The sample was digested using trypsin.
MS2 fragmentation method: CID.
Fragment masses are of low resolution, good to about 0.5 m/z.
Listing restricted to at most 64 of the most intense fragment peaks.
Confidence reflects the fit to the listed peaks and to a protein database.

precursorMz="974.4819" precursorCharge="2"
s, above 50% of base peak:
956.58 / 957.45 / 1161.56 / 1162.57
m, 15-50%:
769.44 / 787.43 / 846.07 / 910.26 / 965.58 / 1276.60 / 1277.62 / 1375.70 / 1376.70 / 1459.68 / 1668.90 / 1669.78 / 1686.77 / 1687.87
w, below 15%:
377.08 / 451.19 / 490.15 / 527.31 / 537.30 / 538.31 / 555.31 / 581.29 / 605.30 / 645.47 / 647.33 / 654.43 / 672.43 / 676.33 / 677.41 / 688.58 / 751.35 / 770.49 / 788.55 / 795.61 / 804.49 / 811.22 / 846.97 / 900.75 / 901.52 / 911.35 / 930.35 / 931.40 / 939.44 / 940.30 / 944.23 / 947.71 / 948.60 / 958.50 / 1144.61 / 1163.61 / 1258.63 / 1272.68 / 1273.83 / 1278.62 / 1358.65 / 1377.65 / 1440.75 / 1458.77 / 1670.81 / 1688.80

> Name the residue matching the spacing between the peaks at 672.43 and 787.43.
Subtraction gives 115.00, which matches the residue mass of aspartate (D) (115.03).

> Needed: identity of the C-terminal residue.
Arginine, R.

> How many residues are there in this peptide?
It has 18 residues.

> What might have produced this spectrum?
EKTTIVDGEGNKADIDSR (confidence 0.99)

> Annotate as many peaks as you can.
377.08: y3 +DSR, 490.15: y4 +I, 605.30: y5 +D, 676.33: y6 +A, 804.49: y7 +K, 1161.56: y11, 581.29: y11^2, 1276.60: y12 +D, 1375.70: y13 +V, 688.58: y13^2, 795.61: y15^2 +TI, 846.07: y16^2 +T, 910.26: y17^2 +K, 672.43: b6, 787.43: b7 +D, 1144.61: b11, 1272.68: b12 +K, 1458.77: b14 +AD, 1686.77: b16 +ID, 1258.63: y12-H2O, 1358.65: y13-NH3, 555.31: b5-H2O, 654.43: b6-H2O, 769.44: b7-H2O, 1440.75: b14-H2O, 1668.90: b16-H2O, 965.58: precursor-H2O^2, 677.41: y6 13C, 788.55: b7 13C, 1162.57: y11 13C, 1273.83: b12 13C, 1277.62: y12 13C, 1376.70: y13 13C, 1687.87: b16 13C

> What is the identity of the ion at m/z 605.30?
You are looking at y5 at m/z 605.30, which corresponds to the last 5 residues (DIDSR), charge 1+.